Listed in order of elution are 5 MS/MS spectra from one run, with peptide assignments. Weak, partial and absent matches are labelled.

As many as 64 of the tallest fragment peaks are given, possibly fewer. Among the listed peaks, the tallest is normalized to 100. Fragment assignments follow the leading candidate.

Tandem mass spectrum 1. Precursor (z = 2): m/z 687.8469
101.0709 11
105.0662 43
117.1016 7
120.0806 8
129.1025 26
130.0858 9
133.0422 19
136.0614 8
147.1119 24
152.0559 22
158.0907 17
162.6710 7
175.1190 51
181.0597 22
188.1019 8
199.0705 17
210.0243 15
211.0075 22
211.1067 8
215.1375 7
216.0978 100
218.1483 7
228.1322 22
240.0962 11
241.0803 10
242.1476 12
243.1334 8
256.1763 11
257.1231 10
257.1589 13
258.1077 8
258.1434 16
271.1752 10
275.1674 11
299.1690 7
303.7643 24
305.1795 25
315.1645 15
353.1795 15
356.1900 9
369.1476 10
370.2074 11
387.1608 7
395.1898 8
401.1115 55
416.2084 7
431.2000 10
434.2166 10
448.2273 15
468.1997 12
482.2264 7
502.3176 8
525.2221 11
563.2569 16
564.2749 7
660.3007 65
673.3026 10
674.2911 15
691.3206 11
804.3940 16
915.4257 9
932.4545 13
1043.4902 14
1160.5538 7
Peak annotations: b2 (216.0978) | y1-H2O (129.1025) | y3 (305.1795) | y1 (147.1119) | b2-NH3 (199.0705) | y7 (804.3940) | y5 (563.2569) | b3 (315.1645) | y6-NH3 (674.2911) | y9-NH3 (1043.4902) | y8 (932.4545) | y6 (691.3206) | int QQI (370.2074) | immonium Q (101.0709) | y4 (434.2166) | y6-H2O (673.3026) | y8-NH3 (915.4257) | y1-NH3 (130.0858) | int QVQ (356.1900) | a2 (188.1019) | y2 (218.1483) | y4-H2O (416.2084)
ID: SQVQQIQEESAK
How sure: secure
Precursor mass error: +0.4 ppm
Cleavages seen: 10 of 11
Neutral mass: 1373.679 Da

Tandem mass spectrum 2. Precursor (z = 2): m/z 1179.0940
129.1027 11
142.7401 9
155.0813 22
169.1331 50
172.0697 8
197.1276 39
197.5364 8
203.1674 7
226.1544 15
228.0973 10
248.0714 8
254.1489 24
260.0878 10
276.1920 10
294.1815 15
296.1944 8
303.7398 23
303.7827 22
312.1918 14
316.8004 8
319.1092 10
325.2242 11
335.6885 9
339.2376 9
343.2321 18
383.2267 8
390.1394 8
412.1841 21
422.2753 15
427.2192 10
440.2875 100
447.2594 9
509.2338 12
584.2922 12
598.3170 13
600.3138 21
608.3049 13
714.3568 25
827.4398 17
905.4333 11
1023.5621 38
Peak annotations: y4 (440.2875) | y9 (1023.5621) | y6 (714.3568) | int GPV (254.1489) | b5-H2O (412.1841) | y5 (600.3138) | y3 (343.2321) | y7 (827.4398) | y4-H2O (422.2753) | int PPV (294.1815) | b7-H2O (608.3049) | b6-H2O (509.2338) | y3-H2O (325.2242) | y1-H2O (129.1027) | b3 (260.0878) | int PVV (296.1944) | int PVVS (383.2267)
ID: SN[Deamidated]GLGPVVSGSTNYPVINC[Carbamidomethyl]PPVK
How sure: probable
Precursor mass error: +0.1 ppm
Cleavages seen: 7 of 22
Neutral mass: 2356.173 Da

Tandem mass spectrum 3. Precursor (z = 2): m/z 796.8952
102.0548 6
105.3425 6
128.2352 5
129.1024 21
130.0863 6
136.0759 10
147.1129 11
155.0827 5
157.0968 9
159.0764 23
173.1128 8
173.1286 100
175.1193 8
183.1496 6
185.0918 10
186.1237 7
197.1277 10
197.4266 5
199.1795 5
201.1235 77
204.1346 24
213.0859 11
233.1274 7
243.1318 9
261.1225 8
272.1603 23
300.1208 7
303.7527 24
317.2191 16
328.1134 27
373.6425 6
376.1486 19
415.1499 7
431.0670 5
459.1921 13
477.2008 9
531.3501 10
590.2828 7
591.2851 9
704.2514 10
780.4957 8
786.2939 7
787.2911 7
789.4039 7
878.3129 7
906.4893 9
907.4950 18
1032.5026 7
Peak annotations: a2 (173.1286) | b2 (201.1235) | int PDD (328.1134) | y2 (204.1346) | int AS (159.0764) | b3 (272.1603) | y1-H2O (129.1024) | int DPY (376.1486) | y8 iso1 (907.4950) | y3 (317.2191) | int PD (213.0859) | y1 (147.1129) | immonium Y (136.0759) | y5 (531.3501) | int SP (185.0918) | y8 (906.4893) | int PYDTI iso1 (591.2851) | int SP-CO (157.0968) | int PYDT (477.2008) | int PY (261.1225) | int PYDTI (590.2828) | int PY-CO (233.1274) | y2-H2O (186.1237) | int SPD (300.1208) | y1-NH3 (130.0863)
ID: SLASPDDPYDTIIGK as its M+1 isotope
How sure: secure
Cleavages seen: 7 of 14
Neutral mass: 1591.776 Da (M+1 peak)

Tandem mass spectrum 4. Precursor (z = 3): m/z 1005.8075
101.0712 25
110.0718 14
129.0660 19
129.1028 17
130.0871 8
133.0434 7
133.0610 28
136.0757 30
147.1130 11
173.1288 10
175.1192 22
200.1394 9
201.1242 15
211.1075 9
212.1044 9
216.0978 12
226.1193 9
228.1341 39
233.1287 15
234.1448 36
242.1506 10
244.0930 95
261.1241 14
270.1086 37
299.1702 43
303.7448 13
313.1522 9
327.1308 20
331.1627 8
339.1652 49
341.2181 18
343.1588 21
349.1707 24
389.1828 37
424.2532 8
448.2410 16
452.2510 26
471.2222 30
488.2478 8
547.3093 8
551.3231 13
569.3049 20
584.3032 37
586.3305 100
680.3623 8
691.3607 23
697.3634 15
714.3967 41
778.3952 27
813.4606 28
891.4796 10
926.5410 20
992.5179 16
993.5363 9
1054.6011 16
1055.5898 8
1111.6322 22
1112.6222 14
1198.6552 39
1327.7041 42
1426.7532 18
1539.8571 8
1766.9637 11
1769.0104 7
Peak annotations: b3 (299.1702) | b2 (228.1341) | int PGD (270.1086) | int ALM[Oxidation]G (389.1828) | y2 (234.1448) | immonium Y (136.0757) | y8 (778.3952) | y3 (349.1707) | y7 (691.3607) | int GPGD (327.1308) | y1-H2O (129.1028) | y4 (448.2410) | y10 (992.5179) | y1 (147.1130) | y9 (891.4796) | int GPG (212.1044) | a2 (200.1394) | b2-NH3 (211.1075) | y5 (547.3093) | y1-NH3 (130.0871) | y10-NH3^2 (488.2478) | y3-H2O (331.1627) | immonium C(cam) (133.0434)
ID: LNALM[Oxidation]GGGGAC[Carbamidomethyl]GSGPGDIADAYTLSGSVVDSK as its M+2 isotope
How sure: uncertain
Lower-ranked matches: LNALMGGGGAC[Carbamidomethyl]GSGP[Oxidation]GDIADAYTLSGSVVDSK as its M+2 isotope - uncertain
The doubt is over which residue is modified.
Neutral mass: 3014.401 Da (M+2 peak)

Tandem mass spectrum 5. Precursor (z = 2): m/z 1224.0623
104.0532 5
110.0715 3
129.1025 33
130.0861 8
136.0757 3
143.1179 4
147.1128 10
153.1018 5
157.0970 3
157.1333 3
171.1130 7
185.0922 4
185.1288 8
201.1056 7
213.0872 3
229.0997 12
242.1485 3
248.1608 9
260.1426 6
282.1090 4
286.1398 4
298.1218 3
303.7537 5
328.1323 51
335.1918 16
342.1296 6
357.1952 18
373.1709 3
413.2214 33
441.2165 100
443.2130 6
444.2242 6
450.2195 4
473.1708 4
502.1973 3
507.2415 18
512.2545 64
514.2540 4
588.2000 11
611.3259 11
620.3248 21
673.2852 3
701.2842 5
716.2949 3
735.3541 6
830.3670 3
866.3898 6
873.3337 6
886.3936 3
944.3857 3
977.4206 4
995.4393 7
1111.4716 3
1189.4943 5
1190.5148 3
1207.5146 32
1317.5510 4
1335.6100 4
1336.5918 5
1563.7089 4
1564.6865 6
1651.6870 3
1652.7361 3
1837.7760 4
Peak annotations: b4 (441.2165) | b5 (512.2545) | b3 (328.1323) | y1-H2O (129.1025) | a4 (413.2214) | y11 (1207.5146) | y6 (620.3248) | int PMK (357.1952) | y5 (507.2415) | y3 (335.1918) | a2 (229.0997) | int PDEMD (588.2000) | b6 (611.3259) | y1 (147.1128) | y2 (248.1608) | y1-NH3 (130.0861) | int LA (185.1288) | y9 (995.4393) | int AV (171.1130) | int SPMK (444.2242) | y7 (735.3541) | int PDE (342.1296) | int MK (260.1426) | y8 (866.3898) | y11-H2O (1189.4943) | int PDEMDL (701.2842) | immonium M (104.0532) | y4 (450.2195) | int VAD (286.1398) | int SP (185.0922) | y9-H2O (977.4206) | y14 (1563.7089) | y12 (1335.6100) | int AV-CO (143.1179) | int PDEM (473.1708) | int AVA (242.1485) | int PD (213.0872) | int SP-CO (157.0970) | int LA-CO (157.1333) | int VADS (373.1709)
ID: C[Pyro-carbamidomethyl]LALAVADSPMKPDEMDLGDSTK
How sure: favoured
Neutral mass: 2446.110 Da

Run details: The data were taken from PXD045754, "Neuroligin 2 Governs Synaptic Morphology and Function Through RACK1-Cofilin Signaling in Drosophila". organism=Drosophila melanogaster. The study asks how Drosophila Neuroligin 2 (DNlg2) controls F-actin assembly at the neuromuscular junction. Mass spectrometry was used to find DNlg2-interacting proteins. One experiment used GFP-Trap pull-down of EGFP-tagged DNlg2 against a GFP-only control. The other used GST pull-downs of the extracellular and intracellular DNlg2 fragments incubated with adult fly head lysate. Recorded for this sample: extract: affinity pull-down. The proteins underwent trypsin digestion. The instrument was Q Exactive, and the fragmentation method was HCD.